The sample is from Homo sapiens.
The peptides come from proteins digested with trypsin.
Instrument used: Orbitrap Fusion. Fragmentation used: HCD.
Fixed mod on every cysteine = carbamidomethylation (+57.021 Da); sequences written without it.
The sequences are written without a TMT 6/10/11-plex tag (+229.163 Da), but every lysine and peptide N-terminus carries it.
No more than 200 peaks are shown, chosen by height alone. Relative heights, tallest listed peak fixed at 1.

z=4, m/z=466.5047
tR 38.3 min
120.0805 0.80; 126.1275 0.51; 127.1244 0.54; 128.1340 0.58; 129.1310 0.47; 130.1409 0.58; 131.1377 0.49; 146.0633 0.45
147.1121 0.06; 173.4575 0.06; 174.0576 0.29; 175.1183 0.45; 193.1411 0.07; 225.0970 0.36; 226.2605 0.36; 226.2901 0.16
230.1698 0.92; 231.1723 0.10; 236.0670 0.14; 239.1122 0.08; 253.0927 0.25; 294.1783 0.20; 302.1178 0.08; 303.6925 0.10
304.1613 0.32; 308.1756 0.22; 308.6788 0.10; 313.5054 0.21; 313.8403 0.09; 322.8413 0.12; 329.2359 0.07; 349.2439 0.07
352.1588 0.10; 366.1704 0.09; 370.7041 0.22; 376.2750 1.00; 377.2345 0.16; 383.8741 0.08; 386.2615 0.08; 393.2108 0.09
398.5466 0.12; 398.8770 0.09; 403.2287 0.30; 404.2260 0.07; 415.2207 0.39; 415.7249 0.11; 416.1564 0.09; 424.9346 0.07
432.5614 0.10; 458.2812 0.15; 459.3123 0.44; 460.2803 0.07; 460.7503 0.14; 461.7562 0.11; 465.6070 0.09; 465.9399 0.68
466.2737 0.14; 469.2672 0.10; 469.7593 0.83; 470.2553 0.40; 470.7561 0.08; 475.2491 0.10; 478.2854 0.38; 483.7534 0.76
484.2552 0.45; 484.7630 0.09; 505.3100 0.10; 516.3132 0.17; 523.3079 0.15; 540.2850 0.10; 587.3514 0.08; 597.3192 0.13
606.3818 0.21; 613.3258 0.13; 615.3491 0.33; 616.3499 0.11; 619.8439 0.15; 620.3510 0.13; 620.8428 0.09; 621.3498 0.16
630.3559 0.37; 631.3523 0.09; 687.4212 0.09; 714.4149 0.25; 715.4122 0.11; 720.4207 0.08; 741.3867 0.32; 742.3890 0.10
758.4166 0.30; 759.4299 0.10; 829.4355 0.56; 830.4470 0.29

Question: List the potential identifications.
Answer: FTHVDHINFM(ox)K
Probability: 0.99
Alternatives: none in contention

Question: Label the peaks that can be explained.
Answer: 120.0805 Imm-F | 126.1275 reporter | 127.1244 reporter | 128.1340 reporter | 129.1310 reporter | 130.1409 reporter | 131.1377 reporter | 230.1698 cleaved tag | 231.1723 cleaved tag iso1 | 308.1756 b3++ | 308.6788 b3++ iso1 | 322.8413 b6+++ | 349.2439 a1 | 352.1588 HVD internal | 376.2750 y1 | 377.2345 b1 | 383.8741 y7+++ | 398.5466 b8+++ | 398.8770 b8+++ iso1 | 415.2207 b5++ | 415.7249 b5++ iso1 | 459.3123 y2-CH4SO | 460.2803 b2-H2O | 478.2854 b2 | 483.7534 b6++ | 484.2552 b6++ iso1 | 523.3079 y2 | 540.2850 b7++ | 587.3514 a3 | 597.3192 b8++ | 606.3818 y3-CH4SO | 615.3491 b3 | 616.3499 b3 iso1 | 714.4149 b4 | 715.4122 b4 iso1 | 720.4207 y4-CH4SO | 829.4355 b5